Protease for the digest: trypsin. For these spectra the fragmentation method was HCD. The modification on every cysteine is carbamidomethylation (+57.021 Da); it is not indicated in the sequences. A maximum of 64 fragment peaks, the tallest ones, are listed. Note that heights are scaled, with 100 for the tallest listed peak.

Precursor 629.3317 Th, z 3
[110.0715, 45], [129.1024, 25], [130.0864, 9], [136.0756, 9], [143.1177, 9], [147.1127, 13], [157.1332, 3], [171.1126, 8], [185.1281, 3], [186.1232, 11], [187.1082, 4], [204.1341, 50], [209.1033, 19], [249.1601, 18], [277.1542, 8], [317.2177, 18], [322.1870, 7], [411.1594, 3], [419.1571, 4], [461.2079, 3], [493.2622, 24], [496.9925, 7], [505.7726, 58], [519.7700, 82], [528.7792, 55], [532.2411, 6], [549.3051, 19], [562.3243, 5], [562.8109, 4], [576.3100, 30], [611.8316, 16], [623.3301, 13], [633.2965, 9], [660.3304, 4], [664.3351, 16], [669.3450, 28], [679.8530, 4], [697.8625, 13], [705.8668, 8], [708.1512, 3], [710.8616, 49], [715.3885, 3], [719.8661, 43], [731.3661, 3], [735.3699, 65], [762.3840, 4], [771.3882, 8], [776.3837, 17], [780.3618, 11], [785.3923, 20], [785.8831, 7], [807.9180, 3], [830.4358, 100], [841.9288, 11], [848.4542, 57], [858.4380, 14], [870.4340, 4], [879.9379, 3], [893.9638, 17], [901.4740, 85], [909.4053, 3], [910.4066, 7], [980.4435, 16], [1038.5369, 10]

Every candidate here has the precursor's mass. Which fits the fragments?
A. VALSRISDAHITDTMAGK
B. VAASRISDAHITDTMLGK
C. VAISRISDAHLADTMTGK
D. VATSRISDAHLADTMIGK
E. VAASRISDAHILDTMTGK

Option D.

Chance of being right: 0.99
What each peak is: y(1) = 147.1127; y(2) = 204.1341; y(3) = 317.2177; y(5) = 549.3051; y(6) = 664.3351; y(7) = 735.3699; y(8) = 848.4542; y(9) 2+ = 493.2622; y(10) 2+ = 528.7792; y(15) 2+ = 807.9180; y(16) 2+ = 858.4380; y(17) 2+ = 893.9638; b(2) = 171.1126; b(8) = 830.4358; b(9) = 901.4740; b(10) = 1038.5369; b(10) 2+ = 519.7700; b(11) 2+ = 576.3100; b(12) 2+ = 611.8316; b(13) 2+ = 669.3450; b(14) 2+ = 719.8661; b(15) 2+ = 785.3923; b(16) 2+ = 841.9288; b(17) 2+ = 870.4340; y(1)-H2O = 129.1024; y(1)-NH3 = 130.0864; y(2)-H2O = 186.1232; y(2)-NH3 = 187.1082; b(13)-H2O 2+ = 660.3304; b(14)-H2O 2+ = 710.8616; b(15)-H2O 2+ = 776.3837; a(2) = 143.1177; p-H2O 3+ = 623.3301; LA-CO internal = 157.1332; LA internal = 185.1281; AH internal = 209.1033; AHL internal = 322.1870; SDAH internal = 411.1594; ADTM internal = 419.1571; DTMI internal = 461.2079; H immonium = 110.0715